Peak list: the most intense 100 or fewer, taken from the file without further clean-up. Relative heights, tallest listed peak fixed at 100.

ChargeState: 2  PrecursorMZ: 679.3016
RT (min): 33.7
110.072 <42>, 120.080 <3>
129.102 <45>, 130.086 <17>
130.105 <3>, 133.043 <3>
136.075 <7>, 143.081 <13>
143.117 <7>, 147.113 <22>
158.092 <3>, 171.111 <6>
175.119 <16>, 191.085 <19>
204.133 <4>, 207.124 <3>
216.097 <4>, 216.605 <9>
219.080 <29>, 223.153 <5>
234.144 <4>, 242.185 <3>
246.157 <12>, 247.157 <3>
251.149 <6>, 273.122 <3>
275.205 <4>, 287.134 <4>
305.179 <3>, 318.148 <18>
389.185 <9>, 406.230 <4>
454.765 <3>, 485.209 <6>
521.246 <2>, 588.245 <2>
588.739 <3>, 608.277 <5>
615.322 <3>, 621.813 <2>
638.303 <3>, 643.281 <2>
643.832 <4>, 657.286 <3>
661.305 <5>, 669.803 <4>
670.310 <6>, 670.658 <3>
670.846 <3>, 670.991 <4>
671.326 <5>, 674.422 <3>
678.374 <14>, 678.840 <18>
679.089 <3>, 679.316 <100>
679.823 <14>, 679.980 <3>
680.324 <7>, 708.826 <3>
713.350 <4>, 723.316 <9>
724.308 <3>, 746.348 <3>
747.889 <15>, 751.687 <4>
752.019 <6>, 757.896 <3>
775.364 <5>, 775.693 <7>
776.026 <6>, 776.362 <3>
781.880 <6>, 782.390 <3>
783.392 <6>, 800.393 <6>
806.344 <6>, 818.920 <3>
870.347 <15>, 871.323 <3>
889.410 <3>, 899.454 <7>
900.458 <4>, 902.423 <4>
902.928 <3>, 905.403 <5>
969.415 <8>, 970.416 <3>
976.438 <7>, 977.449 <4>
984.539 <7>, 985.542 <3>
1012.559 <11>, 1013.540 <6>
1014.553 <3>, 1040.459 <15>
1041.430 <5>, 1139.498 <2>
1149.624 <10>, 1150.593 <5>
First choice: SMVAVM(+15.99)DSDTTGK
ID confidence: secure, 99%
Calculated monoisotopic mass: 1356.5901 Da | Precursor mass error: -1.1 ppm | Matched intensity: 31% | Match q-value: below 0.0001 | Protein match: Calpain small subunit 1 (Capns1, O88456) | Position in protein: 146-158 | Species: Mus musculus | Neutral mass: 1356.589 Da | Order taken from the database: S1-M2
Fragment ions:
  129.102 y1-H2O
  130.086 y1-NH3
  130.105 y1-H2O iso1
  147.113 y1
  191.085 a2
  204.133 y2
  219.080 b2
  305.179 y3
  318.148 b3
  389.185 b4
  406.230 y4
  485.209 y9^2
  521.246 y5
  608.277 y6
  670.310 prec-H2O^2
  723.316 y7
  870.347 y8
  969.415 y9
  970.416 y9 iso1
  1040.459 y10

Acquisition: Sample organism: Mus musculus. Recorded for this sample: strain: C57BL/6; material: jejunum enterocytes. The enzyme used for digestion was trypsin. Fragmentation mode: HCD.